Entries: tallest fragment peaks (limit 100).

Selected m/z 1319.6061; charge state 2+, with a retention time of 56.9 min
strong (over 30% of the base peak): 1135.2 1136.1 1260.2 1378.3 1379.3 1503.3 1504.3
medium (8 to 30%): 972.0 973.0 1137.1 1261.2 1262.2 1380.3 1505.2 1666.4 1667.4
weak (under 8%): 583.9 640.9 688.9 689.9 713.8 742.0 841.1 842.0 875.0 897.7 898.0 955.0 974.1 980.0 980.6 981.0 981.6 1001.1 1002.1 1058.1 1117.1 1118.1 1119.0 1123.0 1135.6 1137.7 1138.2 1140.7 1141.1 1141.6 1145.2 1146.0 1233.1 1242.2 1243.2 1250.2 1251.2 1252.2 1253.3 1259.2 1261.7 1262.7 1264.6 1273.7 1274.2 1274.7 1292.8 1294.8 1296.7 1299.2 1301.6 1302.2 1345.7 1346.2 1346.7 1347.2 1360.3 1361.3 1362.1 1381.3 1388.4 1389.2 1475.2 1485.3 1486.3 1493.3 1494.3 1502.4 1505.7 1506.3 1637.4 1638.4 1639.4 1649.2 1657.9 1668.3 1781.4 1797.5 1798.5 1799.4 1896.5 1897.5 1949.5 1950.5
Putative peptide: [TMT6plex]-GAPEGTVC[Carbamidomethyl]GSDGADYPGEC[Carbamidomethyl]QLLR
Estimated confidence: firm
Molecular formula: C106[13C]4H173N30[15N]O40S2
Precursor mass error: -1.0 ppm
Source protein: Agrin (AGRN, O00468)
Residues: 278-300
Species: Homo sapiens
Measured neutral mass: 2637.198 Da
Order not fixed by the main ion series: G1-T6, G9-S10, G12-A13, G17-E18, C19-R23
Identified fragments: b6 (742.0), b7 (841.1), b7 isotope (842.0), y7 (875.0), y8 (972.0), y8 isotope (973.0), b8 (1001.1), b8 isotope (1002.1), y9 (1135.2), b10 (1145.2), y10-NH3 (1233.1), b11-H2O (1242.2), b11-H2O isotope (1243.2), y10 (1250.2), b11 (1260.2), b11 isotope (1261.2), b12-H2O (1299.2), y12-NH3 (1361.3), y12-NH3 isotope (1362.1), y12 (1378.3), y12 isotope (1379.3), b13 (1388.4), b13 isotope (1389.2), b14-H2O (1485.3), y13 (1493.3), y13 isotope (1494.3), b14 (1503.3), b14 isotope (1504.3), y15 (1637.4), a15 (1638.4), b15 (1666.4), b15 isotope (1667.4), y16 (1797.5), y16 isotope (1798.5), y17 (1896.5), y17 isotope (1897.5), b18 (1949.5), b18 isotope (1950.5)

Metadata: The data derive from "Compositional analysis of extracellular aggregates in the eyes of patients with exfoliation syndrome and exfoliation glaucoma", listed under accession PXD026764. The biological source of the sample is Homo sapiens. Sample conditions: material: lens capsule; fraction: 17% acetonitrile elution step. For digestion, trypsin was used. Instrument used: Orbitrap Fusion. Fragmentation used: CID. MS2 resolution: low (0.5 m/z tolerance).